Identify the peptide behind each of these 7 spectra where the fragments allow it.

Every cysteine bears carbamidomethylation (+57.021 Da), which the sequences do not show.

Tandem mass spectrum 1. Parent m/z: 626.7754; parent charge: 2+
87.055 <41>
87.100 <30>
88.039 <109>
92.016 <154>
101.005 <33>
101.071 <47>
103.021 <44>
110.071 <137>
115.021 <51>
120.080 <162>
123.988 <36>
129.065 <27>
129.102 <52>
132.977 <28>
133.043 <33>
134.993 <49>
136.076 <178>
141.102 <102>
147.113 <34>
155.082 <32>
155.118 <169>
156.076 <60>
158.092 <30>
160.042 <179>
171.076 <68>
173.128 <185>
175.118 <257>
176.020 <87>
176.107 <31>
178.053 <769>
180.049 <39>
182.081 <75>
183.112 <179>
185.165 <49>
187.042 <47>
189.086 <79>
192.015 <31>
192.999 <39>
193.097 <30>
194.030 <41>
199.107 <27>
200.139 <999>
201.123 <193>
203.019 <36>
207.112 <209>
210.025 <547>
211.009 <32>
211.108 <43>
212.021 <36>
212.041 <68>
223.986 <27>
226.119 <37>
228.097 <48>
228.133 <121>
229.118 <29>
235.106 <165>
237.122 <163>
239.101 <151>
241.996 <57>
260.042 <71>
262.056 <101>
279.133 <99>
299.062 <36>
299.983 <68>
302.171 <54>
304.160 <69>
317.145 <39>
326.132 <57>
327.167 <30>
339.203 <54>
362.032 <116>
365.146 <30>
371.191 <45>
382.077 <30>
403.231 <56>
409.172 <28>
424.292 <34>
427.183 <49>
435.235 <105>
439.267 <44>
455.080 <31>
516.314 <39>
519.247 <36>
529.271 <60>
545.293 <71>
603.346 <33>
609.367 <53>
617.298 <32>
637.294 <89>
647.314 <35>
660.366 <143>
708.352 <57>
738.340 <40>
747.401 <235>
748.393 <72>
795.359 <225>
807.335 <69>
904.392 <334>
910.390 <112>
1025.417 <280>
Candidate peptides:
  NIDDGTSDRPY (confidence 0.99)
Bonds covered: 8 of 10
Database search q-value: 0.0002
Protein: Large ribosomal subunit protein eL27 (Rpl27, P61358)
Termini: one end was not made by the enzyme
Order taken from the database: N1-I2, S7-D8
Peak annotations: a_2 = 200.139; y_9 = 1025.417; y_7 = 795.359; Imm-Y = 136.076; b_2 = 228.133; y_8 = 910.390; Imm-D = 88.039; y_3 = 435.235; y_2 = 279.133; y_5 = 637.294; y_1 = 182.081; b_3-NH3 = 326.132; b_2-NH3 = 211.108; a_1 = 87.055; y_6 = 738.340

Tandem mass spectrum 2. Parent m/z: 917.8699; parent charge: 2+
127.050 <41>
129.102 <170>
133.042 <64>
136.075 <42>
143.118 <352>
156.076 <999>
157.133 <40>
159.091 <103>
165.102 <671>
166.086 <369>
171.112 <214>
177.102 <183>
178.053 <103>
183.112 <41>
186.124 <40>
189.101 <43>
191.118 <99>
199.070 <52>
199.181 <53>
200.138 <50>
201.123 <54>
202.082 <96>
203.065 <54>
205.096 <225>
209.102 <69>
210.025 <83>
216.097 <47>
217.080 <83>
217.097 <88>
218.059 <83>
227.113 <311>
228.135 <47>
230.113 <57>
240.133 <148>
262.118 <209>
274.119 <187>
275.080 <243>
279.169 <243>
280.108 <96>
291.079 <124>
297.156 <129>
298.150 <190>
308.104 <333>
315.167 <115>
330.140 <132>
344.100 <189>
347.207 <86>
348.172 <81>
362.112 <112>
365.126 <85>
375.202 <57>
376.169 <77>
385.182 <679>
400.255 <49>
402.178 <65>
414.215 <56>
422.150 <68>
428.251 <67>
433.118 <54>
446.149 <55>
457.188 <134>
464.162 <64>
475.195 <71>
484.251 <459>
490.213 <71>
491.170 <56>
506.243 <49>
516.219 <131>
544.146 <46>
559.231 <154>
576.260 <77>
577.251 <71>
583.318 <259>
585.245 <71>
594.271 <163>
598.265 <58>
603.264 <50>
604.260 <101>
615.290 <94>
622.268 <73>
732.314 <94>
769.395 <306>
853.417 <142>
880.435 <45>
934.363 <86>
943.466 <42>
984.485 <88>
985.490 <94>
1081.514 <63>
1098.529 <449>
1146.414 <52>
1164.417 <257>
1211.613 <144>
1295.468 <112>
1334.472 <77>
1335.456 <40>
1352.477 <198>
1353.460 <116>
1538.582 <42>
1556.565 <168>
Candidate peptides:
  KEESEESDDDMGFGLF (confidence 0.99)
Bonds covered: 8 of 15
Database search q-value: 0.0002
Termini: one end was not made by the enzyme
Order taken from the database: K1-E5, S7-D8, F13-G14
Peak annotations: y_1 = 166.086; b_10 = 1164.417; y_2 = 279.169; b_12 = 1352.477; b_14 = 1556.565; b_2-H2O = 240.133; b_4-NH3 = 457.188; b_11 = 1295.468; b_6 = 732.314; b_8 = 934.363; b_12-H2O = 1334.472; b_5-H2O = 585.245; b_10-H2O = 1146.414; b_5 = 603.264; b_12-NH3 = 1335.456

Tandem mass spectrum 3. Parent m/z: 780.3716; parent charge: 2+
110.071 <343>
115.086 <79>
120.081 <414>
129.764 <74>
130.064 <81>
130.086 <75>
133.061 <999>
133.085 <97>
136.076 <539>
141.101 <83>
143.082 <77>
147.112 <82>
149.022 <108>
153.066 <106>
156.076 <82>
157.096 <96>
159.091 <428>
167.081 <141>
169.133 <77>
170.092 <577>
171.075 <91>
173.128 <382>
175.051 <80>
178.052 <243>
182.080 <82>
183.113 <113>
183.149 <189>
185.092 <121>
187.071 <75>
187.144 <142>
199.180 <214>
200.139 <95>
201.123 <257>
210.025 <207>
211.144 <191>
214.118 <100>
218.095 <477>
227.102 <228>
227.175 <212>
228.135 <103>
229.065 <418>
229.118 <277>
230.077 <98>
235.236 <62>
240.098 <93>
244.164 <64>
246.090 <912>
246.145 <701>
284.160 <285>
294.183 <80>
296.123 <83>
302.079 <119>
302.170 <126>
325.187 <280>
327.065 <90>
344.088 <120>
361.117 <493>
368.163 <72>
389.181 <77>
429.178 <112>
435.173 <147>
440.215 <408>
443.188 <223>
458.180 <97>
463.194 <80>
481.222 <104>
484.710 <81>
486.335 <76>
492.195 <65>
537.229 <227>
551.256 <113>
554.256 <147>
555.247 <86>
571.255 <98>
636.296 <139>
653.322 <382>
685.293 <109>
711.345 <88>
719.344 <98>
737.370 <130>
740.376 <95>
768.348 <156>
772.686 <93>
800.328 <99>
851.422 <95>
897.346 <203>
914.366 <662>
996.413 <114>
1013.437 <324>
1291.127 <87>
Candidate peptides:
  NMDPLNDNVTSLLN (confidence 0.99)
Bonds covered: 9 of 13
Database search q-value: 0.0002
Protein: Myosin-11 (Myh11, O08638)
Termini: one end was not made by the enzyme
Order taken from the database: N1-M2, P4-L5, T10-L12
Peak annotations: y_1 = 133.061; b_2 = 246.090; y_2 = 246.145; b_8 = 914.366; b_3 = 361.117; a_2 = 218.095; b_2-NH3 = 229.065; internal DPLN = 440.215; internal PLNDNV = 653.322; b_9 = 1013.437; internal TSL-H2O = 284.160; internal PLN = 325.187; y_2-NH3 = 229.118; internal NDNV = 443.188; b_8-NH3 = 897.346; internal PLNDN = 554.256; internal TSL = 302.170; b_3-NH3 = 344.088; b_9-NH3 = 996.413; b_6 = 685.293; y_2-H2O = 228.135; b_7 = 800.328; b_5 = 571.255

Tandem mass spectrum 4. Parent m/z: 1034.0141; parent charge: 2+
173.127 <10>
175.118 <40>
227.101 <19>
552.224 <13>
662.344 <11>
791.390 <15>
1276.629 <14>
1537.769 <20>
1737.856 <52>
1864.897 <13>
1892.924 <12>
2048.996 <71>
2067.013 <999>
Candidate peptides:
  SLEAEILQLQEELASSER, carrying a sodium ion in place of a proton (+21.982 Da) at an undetermined site (confidence 0.40)
Peak annotations: prec = 2067.013; y_15 = 1737.856; y_1 = 175.118; y_13 = 1537.769; y_7 = 791.390; b_11 = 1276.629; a_17 = 1864.897; b_17 = 1892.924; y_6 = 662.344; a_2 = 173.127

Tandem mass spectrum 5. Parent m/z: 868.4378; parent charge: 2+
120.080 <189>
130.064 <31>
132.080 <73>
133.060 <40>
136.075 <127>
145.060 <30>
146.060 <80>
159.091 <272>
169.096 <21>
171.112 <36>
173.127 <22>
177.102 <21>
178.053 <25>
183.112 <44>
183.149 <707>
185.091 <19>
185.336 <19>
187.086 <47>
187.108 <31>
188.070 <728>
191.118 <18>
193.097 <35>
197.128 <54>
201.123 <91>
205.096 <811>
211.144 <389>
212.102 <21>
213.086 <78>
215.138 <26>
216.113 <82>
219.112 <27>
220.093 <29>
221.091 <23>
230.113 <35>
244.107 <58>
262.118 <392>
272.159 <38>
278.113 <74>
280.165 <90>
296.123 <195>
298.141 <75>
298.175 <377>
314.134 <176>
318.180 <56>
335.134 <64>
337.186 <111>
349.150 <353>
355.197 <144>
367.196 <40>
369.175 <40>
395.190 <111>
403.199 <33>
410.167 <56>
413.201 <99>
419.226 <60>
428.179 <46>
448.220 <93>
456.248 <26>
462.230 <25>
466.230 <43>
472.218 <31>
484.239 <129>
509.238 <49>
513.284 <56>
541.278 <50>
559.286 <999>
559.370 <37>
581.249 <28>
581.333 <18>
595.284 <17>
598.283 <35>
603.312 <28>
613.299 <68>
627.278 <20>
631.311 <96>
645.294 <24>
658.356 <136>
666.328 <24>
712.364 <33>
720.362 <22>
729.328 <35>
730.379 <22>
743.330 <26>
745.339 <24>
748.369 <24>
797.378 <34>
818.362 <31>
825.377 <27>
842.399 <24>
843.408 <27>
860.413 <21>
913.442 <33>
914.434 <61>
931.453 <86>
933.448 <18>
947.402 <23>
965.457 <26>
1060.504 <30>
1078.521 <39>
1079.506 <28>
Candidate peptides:
  IGYNPDTVAFVPISGW (confidence 0.99)
Bonds covered: 10 of 15
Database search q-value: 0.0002
Protein: Elongation factor 1-alpha 1 (Eef1a1, P10126)
Termini: one end was not made by the enzyme
Order taken from the database: I1-G2, Y3-N4, P5-V8
Peak annotations: y_5 = 559.286; y_1 = 205.096; y_2 = 262.118; internal PIS = 298.175; y_3 = 349.150; Imm-W = 159.091; internal PDT-H2O = 296.123; Imm-F = 120.080; internal PDT = 314.134; internal PISG = 355.197; y_6 = 658.356; internal PDTVA = 484.239; Imm-Y = 136.075; internal PDTV = 413.201; internal PDTVAF = 631.311; b_4 = 448.220; internal PIS-H2O = 280.165; b_9 = 931.453; internal GYN = 335.134; b_9-NH3 = 914.434; internal TVAF = 419.226; y_2-H2O = 244.107; internal VAF = 318.180; y_5-H2O = 541.278; y_1-H2O = 187.086; internal NPDT = 428.179; b_10 = 1078.521; internal TVA = 272.159; b_2 = 171.112; b_9-H2O = 913.442; b_10-H2O = 1060.504; b_7-H2O = 743.330; y_4 = 462.230; b_8-H2O = 842.399; b_8 = 860.413

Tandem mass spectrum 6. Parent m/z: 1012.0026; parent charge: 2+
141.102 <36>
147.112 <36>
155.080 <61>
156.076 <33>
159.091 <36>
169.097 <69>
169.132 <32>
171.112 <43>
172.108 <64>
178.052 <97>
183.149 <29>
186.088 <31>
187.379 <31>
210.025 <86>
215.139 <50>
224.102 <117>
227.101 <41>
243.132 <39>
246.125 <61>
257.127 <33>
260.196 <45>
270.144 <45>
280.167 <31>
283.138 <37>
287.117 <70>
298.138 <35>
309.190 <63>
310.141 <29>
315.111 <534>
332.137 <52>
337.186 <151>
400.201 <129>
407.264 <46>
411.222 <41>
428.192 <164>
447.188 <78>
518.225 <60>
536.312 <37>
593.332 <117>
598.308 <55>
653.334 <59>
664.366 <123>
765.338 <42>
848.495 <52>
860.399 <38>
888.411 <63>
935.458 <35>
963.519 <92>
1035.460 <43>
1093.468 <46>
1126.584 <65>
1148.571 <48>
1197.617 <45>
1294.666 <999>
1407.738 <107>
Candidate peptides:
  LGMPGCLPAYDALAGEFIK (confidence 0.99)
Bonds covered: 13 of 18
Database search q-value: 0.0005
Protein: Endoplasmic reticulum resident protein 29 (Erp29, P57759)
Termini: one end was not made by the enzyme
Order taken from the database: L1-G2, M3-C6, A12-L13
Peak annotations: y_12 = 1294.666; internal PGC = 315.111; y_6 = 664.366; y_5 = 593.332; y_13 = 1407.738; y_9 = 963.519; internal PAYD = 447.188; y_10 = 1126.584; internal PAYDA = 518.225; y_8 = 848.495; y_3 = 407.264; y_11 = 1197.617; y_2 = 260.196; b_2 = 171.112; y_4 = 536.312; y_1 = 147.112

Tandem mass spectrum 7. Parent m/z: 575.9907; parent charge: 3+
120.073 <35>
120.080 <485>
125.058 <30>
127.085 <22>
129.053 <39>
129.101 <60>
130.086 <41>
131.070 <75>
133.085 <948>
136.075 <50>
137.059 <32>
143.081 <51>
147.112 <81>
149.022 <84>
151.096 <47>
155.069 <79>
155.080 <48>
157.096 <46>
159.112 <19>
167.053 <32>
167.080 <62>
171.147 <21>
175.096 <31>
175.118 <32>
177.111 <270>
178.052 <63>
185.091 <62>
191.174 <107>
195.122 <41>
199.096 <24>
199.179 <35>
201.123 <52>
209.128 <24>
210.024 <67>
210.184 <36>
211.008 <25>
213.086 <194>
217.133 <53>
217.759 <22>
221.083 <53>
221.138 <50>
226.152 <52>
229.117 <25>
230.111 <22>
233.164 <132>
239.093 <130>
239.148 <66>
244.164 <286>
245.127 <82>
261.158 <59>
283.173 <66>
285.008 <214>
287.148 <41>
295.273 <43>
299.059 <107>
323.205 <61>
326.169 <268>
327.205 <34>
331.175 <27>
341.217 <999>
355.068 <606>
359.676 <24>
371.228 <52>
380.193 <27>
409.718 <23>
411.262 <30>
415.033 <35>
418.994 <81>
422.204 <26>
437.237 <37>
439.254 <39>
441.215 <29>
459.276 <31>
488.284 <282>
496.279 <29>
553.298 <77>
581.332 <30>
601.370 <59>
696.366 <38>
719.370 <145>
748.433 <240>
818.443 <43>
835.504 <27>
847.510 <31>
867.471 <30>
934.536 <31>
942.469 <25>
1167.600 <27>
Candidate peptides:
  AAPDLLGGPSVFIFPPK (confidence 0.99)
Bonds covered: 11 of 16
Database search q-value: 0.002
Termini: one end was not made by the enzyme
Order taken from the database: D4-L6, G7-P9
Peak annotations: y_3 = 341.217; Imm-F = 120.080; y_2 = 244.164; y_4 = 488.284; internal PDL = 326.169; y_6 = 748.433; y_1 = 147.112; internal PDLLGG = 553.298; y_3-H2O = 323.205; y_1-H2O = 129.101; y_5 = 601.370; y_2-H2O = 226.152; b_2 = 143.081; y_1-NH3 = 130.086; internal PDLL = 439.254; y_8 = 934.536; y_7 = 847.510; b_6 = 581.332; y_14+++ = 496.279

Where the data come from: The sample under study is from Mus musculus. The study examines how loss of the IQ-motif protein IQCN causes sperm head defects and fertilization failure. Calmodulin was immunoprecipitated from testes of wild-type and Iqcn knockout mice (two per group) and co-precipitated proteins were quantified label-free by LC-MS to find calmodulin-binding proteins altered by IQCN loss. The digestion used trypsin. Spectra from Q Exactive HF. Charge deconvolution was applied to those fragments whose charge was readable.